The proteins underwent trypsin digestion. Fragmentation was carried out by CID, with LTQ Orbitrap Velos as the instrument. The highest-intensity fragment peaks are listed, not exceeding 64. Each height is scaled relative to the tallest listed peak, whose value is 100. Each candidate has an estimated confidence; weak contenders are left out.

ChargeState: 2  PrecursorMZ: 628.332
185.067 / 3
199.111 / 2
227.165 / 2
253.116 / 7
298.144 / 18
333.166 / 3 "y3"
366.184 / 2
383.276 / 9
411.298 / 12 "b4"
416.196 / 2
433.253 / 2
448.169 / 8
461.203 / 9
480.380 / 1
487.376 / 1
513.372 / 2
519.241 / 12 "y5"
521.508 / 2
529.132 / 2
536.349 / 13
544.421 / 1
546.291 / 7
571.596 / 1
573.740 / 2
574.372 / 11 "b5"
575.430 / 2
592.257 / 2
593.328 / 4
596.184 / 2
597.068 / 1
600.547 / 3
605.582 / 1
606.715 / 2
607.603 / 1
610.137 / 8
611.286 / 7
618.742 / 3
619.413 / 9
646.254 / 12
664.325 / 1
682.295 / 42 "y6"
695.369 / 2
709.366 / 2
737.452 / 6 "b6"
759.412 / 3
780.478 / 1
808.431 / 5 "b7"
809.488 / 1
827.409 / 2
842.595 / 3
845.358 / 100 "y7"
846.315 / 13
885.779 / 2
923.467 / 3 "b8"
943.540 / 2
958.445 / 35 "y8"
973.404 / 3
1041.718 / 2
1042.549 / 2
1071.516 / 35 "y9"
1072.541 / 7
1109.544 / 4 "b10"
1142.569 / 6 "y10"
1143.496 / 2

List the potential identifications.
- IALLYYADGEK (secure, 99%)

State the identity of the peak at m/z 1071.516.
The m/z 1071.516 peak is y9, meaning the last 9 residues (LLYYADGEK), charge 1+.

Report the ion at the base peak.
That's y7 at m/z 845.358, in other words the last 7 residues (YYADGEK), charge 1+.